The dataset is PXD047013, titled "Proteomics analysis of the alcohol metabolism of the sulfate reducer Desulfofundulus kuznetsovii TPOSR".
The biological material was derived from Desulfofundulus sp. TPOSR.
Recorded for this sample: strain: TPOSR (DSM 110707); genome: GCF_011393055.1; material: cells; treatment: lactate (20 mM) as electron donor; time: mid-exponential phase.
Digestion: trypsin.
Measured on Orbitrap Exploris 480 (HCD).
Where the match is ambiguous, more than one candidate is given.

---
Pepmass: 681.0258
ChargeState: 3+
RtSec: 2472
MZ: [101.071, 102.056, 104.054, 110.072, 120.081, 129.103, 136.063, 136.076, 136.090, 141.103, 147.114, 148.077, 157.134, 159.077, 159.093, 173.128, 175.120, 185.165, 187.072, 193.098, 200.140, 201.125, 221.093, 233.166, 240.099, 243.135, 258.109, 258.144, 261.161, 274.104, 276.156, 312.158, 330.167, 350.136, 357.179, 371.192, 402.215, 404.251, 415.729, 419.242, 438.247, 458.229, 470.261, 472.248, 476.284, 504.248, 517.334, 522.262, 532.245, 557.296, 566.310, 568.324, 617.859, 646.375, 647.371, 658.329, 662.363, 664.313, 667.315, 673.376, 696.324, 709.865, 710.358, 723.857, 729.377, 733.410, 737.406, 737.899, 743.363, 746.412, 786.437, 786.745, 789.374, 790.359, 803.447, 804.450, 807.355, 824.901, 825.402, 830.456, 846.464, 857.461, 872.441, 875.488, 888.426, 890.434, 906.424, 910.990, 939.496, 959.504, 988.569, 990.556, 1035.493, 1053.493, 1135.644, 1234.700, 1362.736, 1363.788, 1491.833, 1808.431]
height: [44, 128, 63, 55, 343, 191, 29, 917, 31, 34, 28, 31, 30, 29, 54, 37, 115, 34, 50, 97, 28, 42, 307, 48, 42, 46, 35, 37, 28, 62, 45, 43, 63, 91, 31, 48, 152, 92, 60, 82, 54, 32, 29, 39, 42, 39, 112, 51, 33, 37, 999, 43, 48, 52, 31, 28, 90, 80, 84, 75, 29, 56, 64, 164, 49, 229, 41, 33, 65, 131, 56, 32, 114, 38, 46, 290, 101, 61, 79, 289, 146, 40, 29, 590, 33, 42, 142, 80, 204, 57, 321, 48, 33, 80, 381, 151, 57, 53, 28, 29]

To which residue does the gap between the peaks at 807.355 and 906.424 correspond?
The match is valine (V): gap 99.069, residue mass 99.068.

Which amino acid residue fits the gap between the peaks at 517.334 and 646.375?
It works out to 129.041, which fits glutamate (E) (residue mass 129.043).

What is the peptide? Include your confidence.
YGESLEQVFIAASELKEK
ID confidence: 99%

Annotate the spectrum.
ion	m/z
imm Q	101.071
imm E	102.056
imm F	120.081
y1-H2O	129.103
imm Y	136.076
y1	147.114
int AS	159.077
int SL-CO	173.128
int GE	187.072
a2	193.098
int SL	201.125
b2	221.093
int FI-CO	233.166
int EQ-H2O	240.099
int LE	243.135
int EQ	258.109
y2-H2O	258.144
int FI	261.161
int GES	274.104
y2	276.156
int ESL-H2O	312.158
int ESL	330.167
b3	350.136
int EQV	357.179
int LEQ	371.192
y3	404.251
y8^2+	438.247
int SLEQ	458.229
int LEQV	470.261
int EQVF	504.248
y4	517.334
b5-H2O	532.245
y10^2+	568.324
y11^2+	617.859
y5	646.375
y12-NH3^2+	673.376
y6	733.410
y13-H2O^2+	737.406
y13-NH3^2+	737.899
y13^2+	746.412
y7-H2O	786.437
y7	804.450
b7	807.355
y15^2+	846.464
y8	875.488
b8	906.424
y16^2+	910.990
y17^2+	939.496
y9	988.569
b9-H2O	1035.493
b9	1053.493
y10	1135.644
y11	1234.700
Apparently also in the isolation window: AKGGTEVHFGEYGLMALEPAWITSR (4+), giving y1 175.120, b2 200.140, y4 476.284, y5 662.363, y7 830.456, y8 959.504